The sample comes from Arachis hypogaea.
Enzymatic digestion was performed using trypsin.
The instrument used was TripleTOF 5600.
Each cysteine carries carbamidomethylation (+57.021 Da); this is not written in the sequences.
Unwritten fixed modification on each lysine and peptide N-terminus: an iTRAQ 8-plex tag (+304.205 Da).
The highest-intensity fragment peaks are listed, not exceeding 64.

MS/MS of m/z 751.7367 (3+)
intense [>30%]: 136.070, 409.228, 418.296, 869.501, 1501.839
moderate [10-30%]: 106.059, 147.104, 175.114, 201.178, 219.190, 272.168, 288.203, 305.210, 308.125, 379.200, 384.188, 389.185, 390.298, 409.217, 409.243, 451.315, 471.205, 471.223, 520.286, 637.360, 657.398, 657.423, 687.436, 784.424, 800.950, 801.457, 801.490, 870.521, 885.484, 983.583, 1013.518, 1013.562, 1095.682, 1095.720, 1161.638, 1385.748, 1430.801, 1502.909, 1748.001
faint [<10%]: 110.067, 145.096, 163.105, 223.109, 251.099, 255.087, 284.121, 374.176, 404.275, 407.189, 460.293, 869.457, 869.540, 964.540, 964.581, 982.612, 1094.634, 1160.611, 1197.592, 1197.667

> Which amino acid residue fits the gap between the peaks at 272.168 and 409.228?
The observed gap, 137.060, agrees with the residue mass of histidine (H), 137.059.

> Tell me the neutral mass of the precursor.
From (m/z − 1.00728) × 3 we get 2252.188 Da.

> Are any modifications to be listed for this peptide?
No, none.

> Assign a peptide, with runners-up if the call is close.
IPTANYEFGATFIDHPR
Est. probability: 99%
Alternative assignments: n/a

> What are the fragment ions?
* 272.168 = y2
* 305.210 = intact tag
* 384.188 = internal PTAN
* 390.298 = a1
* 409.228 = y3
* 418.296 = b1
* 687.436 = b4
* 784.424 = y6
* 801.490 = b5
* 964.540 = b6
* 1013.518 = y9

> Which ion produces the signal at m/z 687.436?
The signal at m/z 687.436 corresponds to b4, namely the first 4 residues (IPTA), charge 1+.

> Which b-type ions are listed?
b1, b4, b5 and b6.

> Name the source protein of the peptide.
THO complex subunit 2 (Ahy_A03g010777, A0A445DNF9), residues 1939 to 1955.

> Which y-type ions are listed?
y2, y3, y6 and y9.